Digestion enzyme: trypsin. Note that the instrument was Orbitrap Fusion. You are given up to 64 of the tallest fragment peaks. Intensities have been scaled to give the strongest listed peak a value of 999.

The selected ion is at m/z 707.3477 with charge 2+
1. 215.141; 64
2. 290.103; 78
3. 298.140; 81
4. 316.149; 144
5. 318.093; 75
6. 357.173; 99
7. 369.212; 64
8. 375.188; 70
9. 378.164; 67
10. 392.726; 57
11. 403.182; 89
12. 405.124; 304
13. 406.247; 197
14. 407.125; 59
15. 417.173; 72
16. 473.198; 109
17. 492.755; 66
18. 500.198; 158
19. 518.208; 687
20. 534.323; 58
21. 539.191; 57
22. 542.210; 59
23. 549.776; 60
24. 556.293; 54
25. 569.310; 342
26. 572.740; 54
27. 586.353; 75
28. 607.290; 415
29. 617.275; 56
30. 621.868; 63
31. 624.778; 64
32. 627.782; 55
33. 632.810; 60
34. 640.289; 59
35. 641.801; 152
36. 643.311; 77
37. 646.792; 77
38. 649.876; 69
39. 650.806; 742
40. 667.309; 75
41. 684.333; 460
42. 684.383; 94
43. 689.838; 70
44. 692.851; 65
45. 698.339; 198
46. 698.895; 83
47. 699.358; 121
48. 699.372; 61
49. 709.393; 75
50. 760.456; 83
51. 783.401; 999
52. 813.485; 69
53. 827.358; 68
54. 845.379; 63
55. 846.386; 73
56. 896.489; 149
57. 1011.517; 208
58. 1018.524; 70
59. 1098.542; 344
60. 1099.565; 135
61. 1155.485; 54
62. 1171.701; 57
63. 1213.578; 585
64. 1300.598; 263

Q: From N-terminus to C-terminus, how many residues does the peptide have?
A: Residues: 12.

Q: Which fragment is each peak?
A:
406.247  y(3)
569.310  y(4)
684.333  y(5)
783.401  y(6)
896.489  y(7)
1011.517  y(8)
1098.542  y(9)
549.776  y(9)(2+)
1213.578  y(10)
607.290  y(10)(2+)
1300.598  y(11)
650.806  y(11)(2+)
316.149  b(3)
403.182  b(4)
518.208  b(5)
845.379  b(8)
667.309  y(5)-NH3
641.801  y(11)-H2O(2+)
298.140  b(3)-H2O
500.198  b(5)-H2O
375.188  a(4)
698.339  p-H2O(2+)
318.093  internal-DSD
378.164  internal-VDY
405.124  internal-SDSD

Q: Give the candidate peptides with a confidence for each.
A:
1. ISDSDIVDYMKK (99%)